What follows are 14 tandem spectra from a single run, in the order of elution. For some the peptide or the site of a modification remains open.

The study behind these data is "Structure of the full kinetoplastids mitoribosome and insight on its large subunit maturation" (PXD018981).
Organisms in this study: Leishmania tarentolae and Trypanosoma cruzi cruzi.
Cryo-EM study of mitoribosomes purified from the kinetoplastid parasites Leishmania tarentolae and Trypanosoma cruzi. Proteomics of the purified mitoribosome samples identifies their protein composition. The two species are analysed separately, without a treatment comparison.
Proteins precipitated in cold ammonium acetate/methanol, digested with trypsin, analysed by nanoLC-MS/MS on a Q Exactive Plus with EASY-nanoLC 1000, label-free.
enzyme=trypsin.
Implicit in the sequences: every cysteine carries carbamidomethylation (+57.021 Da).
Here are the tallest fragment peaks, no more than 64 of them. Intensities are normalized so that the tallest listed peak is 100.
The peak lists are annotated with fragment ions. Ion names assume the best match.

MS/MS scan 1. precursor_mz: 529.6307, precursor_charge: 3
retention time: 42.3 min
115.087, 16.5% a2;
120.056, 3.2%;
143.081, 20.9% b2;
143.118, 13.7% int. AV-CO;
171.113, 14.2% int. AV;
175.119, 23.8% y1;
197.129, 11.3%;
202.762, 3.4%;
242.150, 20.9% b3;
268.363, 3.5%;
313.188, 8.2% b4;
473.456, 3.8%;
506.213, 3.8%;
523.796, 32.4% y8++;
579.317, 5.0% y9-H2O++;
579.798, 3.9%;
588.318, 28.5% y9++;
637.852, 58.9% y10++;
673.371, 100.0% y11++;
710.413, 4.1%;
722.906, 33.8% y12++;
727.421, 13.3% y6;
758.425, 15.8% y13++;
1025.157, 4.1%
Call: AAVAVEYRPAQQKR (confidence 99%)
Chemical formula: C69H115N23O20
Share of listed intensity explained: 91%
Measured neutral mass: 1585.870 Da

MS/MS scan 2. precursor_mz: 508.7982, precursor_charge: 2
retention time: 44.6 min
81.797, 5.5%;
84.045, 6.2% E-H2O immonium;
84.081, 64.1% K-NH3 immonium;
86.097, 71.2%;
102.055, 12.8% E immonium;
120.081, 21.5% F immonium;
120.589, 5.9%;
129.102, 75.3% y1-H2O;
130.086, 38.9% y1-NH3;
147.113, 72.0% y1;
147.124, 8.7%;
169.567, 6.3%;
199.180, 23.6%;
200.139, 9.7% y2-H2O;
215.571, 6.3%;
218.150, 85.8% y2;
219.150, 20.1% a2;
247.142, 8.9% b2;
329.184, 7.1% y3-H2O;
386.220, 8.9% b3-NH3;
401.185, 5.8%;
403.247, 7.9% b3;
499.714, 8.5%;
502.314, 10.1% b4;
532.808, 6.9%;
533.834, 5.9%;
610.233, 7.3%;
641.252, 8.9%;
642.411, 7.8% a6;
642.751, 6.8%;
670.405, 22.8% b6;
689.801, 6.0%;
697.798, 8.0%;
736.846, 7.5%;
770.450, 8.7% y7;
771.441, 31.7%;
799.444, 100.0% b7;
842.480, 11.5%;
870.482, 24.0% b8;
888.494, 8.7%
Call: FVRVPAEAK (confidence 99%)
Chemical formula: C47H77N13O12
Share of listed intensity explained: 71%
Measured neutral mass: 1015.582 Da

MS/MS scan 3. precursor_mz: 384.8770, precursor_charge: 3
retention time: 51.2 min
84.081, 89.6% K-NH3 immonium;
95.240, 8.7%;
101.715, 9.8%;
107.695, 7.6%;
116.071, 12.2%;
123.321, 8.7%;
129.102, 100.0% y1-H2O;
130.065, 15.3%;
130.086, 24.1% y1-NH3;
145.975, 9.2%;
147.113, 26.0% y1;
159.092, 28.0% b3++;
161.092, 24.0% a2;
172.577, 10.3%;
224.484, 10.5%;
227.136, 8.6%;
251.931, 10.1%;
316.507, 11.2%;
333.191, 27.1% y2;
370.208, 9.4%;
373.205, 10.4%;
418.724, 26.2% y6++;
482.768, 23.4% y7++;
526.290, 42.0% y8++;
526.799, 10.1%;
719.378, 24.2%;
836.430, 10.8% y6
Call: TSKFRAEWK (confidence 99%)
Chemical formula: C53H81N15O14
Share of listed intensity explained: 70%
Measured neutral mass: 1151.609 Da

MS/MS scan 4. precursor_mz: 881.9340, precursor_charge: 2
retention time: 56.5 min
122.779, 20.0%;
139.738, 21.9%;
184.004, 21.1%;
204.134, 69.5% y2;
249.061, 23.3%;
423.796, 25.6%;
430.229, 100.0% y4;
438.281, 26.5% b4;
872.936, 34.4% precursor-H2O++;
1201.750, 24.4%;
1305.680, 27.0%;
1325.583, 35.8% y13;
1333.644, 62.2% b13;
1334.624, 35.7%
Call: APIRPFESSSSSSPEGK (confidence 60%) or anything else (confidence 40%)
Measured neutral mass: 1761.853 Da

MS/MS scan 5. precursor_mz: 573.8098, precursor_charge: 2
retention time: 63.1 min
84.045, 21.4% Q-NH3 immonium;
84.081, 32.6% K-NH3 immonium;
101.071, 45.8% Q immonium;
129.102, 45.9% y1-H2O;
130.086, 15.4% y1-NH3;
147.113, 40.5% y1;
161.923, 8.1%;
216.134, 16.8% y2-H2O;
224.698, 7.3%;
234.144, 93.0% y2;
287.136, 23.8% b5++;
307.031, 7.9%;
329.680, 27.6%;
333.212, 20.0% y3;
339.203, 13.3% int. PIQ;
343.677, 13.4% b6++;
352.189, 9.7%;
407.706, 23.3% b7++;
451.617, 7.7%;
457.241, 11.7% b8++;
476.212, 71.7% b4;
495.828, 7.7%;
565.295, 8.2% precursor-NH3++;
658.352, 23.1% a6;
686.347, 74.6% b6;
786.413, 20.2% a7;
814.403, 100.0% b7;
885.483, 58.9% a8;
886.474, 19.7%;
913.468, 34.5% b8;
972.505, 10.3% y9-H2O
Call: RMGMPIQVSK (confidence 99%)
Chemical formula: C48H87N15O13S2
Share of listed intensity explained: 90%
Measured neutral mass: 1145.605 Da

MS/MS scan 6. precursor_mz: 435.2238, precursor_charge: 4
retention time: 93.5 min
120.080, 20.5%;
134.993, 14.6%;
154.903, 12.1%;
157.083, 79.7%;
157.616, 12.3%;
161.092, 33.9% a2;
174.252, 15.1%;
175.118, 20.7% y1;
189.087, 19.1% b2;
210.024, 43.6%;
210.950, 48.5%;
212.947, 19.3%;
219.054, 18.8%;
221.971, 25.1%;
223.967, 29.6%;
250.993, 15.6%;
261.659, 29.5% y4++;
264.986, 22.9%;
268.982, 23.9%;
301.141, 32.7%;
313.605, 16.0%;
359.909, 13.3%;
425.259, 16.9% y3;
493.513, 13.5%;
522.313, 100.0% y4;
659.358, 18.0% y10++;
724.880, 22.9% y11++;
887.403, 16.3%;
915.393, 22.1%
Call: TSTMERYYALPHLR (confidence 90%)
Chemical formula: C77H120N22O22S
Share of listed intensity explained: 34%
Measured neutral mass: 1736.866 Da

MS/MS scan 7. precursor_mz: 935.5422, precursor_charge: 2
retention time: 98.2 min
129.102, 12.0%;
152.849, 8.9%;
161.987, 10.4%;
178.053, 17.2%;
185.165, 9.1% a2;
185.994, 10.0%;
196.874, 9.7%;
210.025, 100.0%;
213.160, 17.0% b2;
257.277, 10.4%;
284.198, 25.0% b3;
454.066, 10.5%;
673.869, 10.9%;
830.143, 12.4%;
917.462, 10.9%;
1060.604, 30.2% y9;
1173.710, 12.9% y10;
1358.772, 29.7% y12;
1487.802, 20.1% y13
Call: LVAVEGQLTNISTLKQR (confidence 90%)
Chemical formula: C81H144N24O26
Share of listed intensity explained: 39%
Measured neutral mass: 1869.070 Da

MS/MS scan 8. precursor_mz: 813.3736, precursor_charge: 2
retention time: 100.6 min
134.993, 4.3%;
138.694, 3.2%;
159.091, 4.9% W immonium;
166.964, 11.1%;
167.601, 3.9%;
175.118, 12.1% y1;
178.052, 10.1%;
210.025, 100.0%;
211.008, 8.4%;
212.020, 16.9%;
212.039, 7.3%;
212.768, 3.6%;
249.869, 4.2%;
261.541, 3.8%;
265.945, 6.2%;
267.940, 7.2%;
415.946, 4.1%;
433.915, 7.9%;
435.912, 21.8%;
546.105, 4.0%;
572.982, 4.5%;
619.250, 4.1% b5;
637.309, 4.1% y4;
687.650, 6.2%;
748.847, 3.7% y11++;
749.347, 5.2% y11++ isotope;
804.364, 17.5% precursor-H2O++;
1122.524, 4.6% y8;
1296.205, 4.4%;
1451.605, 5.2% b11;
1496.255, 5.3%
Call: EMSRDEQLFWER (confidence 90%)
Chemical formula: C70H104N20O23S
Share of listed intensity explained: 20%
Measured neutral mass: 1624.733 Da

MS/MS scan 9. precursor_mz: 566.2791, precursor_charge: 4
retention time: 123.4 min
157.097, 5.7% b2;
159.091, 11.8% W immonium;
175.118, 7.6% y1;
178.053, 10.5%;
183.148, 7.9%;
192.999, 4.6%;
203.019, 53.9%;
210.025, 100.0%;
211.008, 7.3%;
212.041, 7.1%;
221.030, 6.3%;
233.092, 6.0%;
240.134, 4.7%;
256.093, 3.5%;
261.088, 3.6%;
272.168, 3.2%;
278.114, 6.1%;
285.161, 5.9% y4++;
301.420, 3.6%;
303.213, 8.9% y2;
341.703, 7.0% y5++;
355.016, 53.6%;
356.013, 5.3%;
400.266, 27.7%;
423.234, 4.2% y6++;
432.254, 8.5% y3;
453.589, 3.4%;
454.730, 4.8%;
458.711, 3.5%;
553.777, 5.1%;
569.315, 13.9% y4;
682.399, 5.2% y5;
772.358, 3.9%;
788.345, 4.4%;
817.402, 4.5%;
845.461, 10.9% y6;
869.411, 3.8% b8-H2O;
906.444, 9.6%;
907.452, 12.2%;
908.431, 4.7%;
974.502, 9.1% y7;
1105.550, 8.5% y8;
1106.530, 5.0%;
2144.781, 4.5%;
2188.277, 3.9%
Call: VGSEEKWAQAAMEYLHEKR (confidence 99%)
Chemical formula: C99H152N28O31S
Share of listed intensity explained: 22%
Measured neutral mass: 2261.087 Da

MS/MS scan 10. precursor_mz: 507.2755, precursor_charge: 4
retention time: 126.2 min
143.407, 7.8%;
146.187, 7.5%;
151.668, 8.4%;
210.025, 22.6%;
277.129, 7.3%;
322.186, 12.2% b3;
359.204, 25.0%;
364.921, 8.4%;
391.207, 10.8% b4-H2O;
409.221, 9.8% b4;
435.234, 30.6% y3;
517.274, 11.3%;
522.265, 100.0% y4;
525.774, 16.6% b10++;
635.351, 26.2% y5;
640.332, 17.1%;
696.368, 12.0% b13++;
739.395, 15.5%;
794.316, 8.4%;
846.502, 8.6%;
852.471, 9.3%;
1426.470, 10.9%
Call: ALHSMPGKEVLDLISPRY (confidence 90%)
Chemical formula: C91H148N24O26S
Share of listed intensity explained: 56%
Measured neutral mass: 2025.073 Da

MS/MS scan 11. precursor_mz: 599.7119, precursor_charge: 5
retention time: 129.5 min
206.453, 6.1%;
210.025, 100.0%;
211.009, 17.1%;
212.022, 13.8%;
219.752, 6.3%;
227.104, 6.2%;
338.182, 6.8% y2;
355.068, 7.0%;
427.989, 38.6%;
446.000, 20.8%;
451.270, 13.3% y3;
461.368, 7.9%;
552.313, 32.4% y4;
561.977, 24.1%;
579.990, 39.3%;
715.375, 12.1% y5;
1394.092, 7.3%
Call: YKGIPRPAITNLHYEPEWNYTLYR (confidence 60%) or anything else (confidence 40%)
Measured neutral mass: 2993.523 Da

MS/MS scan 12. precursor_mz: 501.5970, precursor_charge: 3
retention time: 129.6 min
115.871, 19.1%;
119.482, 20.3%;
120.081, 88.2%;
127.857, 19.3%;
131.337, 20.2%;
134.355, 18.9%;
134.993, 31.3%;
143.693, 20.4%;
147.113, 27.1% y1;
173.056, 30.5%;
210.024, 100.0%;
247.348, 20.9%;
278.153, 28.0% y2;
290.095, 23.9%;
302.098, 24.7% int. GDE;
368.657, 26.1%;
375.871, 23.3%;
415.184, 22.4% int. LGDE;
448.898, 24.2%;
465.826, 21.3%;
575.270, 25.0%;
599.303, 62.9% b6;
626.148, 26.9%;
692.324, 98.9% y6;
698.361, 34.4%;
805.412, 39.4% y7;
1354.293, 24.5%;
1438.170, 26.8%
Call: SPLTAEVLGDELMK (confidence 90%)
Chemical formula: C65H111N15O23S
Share of listed intensity explained: 32%
Measured neutral mass: 1501.769 Da

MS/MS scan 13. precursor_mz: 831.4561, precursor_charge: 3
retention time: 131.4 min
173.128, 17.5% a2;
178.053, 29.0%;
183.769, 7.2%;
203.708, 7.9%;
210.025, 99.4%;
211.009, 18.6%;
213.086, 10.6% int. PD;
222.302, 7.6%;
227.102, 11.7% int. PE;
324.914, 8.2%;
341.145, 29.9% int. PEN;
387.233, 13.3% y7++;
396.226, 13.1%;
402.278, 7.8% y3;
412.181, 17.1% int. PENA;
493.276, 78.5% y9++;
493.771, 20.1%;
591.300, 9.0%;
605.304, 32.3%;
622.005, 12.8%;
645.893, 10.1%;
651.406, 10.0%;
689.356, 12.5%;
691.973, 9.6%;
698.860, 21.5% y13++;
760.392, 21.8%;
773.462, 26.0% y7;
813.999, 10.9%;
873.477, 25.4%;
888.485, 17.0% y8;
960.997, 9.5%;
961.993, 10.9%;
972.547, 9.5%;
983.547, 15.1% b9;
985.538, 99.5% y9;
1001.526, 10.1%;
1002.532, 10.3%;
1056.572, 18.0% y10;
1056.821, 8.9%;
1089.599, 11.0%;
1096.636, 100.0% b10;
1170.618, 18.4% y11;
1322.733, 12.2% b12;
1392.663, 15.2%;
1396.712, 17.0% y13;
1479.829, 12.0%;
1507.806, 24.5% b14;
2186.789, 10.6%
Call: SLDAIVRDLLPENAPDAATQKVR (confidence 90%)
Chemical formula: C107H182N32O36
Share of listed intensity explained: 54%
Measured neutral mass: 2491.346 Da
Likely interfering peptide: RGDYIPGLQVDGMDVLAVQEGTR [z=3] - b5 at 605.30 | y6 at 689.36 | y7 at 760.39 | y8 at 873.48 | y9 at 972.55

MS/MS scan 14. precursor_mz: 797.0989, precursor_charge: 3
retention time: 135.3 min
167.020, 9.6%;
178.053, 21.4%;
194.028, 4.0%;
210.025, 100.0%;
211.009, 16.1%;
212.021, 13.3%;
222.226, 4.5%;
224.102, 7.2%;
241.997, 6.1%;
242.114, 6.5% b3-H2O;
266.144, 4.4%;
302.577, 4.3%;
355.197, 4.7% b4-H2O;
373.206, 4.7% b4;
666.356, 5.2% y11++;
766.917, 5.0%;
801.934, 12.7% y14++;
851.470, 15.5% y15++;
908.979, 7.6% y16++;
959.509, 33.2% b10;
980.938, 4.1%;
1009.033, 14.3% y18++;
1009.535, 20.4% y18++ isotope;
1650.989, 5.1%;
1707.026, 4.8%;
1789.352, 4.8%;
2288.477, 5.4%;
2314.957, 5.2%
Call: ATSLVTDVATVAPEVARELYQR (confidence 90%)
Chemical formula: C104H173N29O35
Share of listed intensity explained: 36%
Measured neutral mass: 2388.275 Da